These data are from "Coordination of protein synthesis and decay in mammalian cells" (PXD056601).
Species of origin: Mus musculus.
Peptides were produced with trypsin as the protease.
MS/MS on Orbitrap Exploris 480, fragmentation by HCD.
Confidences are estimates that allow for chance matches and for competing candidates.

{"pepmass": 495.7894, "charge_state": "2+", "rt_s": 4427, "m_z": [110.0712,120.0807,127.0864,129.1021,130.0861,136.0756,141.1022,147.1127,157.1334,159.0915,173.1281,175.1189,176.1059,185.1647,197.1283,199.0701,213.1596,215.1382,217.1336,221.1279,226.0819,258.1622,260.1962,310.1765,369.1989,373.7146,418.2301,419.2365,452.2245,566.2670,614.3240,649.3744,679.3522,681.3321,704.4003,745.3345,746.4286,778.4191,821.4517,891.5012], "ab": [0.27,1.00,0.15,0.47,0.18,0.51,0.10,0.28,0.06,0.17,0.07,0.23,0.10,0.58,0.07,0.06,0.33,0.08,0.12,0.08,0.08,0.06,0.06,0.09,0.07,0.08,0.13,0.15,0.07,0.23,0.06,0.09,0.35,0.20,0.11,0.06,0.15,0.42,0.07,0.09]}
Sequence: VLVLNGGYR - 0.99
PTMs: none
Theoretical neutral mass: 989.5658 Da
Precursor error: -1.6 ppm
From protein: DNA/RNA-binding protein KIN17 (Kin, Q8K339)
Location: 341-349
Observed mass: 989.564 Da
Order not fixed by the main ion series: G6-Y8
Fragment ions: a2 at 185.1647, Imm-Y at 136.0756, y7 at 778.4191, y6 at 679.3522, b2 at 213.1596, y1 at 175.1189, y5 at 566.2670, y8 at 891.5012, y4 at 452.2245